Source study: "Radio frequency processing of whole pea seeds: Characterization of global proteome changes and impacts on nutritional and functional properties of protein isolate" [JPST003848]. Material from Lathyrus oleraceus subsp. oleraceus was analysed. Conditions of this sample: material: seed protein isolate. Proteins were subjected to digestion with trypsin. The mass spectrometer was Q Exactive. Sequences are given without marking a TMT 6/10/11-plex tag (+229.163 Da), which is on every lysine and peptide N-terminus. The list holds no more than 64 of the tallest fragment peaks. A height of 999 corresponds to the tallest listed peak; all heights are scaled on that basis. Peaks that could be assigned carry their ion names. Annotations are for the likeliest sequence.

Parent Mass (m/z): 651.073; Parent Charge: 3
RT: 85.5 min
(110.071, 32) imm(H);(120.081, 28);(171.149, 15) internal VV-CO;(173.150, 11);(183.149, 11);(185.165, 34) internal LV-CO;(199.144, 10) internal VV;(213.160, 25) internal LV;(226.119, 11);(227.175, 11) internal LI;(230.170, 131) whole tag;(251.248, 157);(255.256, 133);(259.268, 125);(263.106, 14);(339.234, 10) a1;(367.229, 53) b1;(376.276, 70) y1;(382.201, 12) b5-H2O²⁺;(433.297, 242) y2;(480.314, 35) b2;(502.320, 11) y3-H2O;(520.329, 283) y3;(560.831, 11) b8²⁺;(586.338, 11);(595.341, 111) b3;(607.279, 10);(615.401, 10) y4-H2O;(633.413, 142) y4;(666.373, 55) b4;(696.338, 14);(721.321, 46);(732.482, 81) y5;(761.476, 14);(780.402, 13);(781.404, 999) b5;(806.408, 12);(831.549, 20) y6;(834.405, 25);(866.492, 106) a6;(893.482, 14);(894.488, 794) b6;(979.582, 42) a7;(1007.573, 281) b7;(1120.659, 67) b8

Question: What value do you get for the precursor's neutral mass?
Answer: In daltons, 1950.197, from (m/z − 1.00728) × 3.

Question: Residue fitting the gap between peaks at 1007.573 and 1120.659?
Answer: Spacing 113.086 -> leucine or isoleucine (L/I), residue mass 113.084.

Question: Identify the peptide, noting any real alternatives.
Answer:
* HIDADLILVVLSGK (confidence 0.99)

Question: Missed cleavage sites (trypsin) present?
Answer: No site was missed.

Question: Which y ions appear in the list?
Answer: y1, y2, y3, y4, y5 and y6.

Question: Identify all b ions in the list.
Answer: b1, b2, b3, b4, b5, b6, b7 and b8.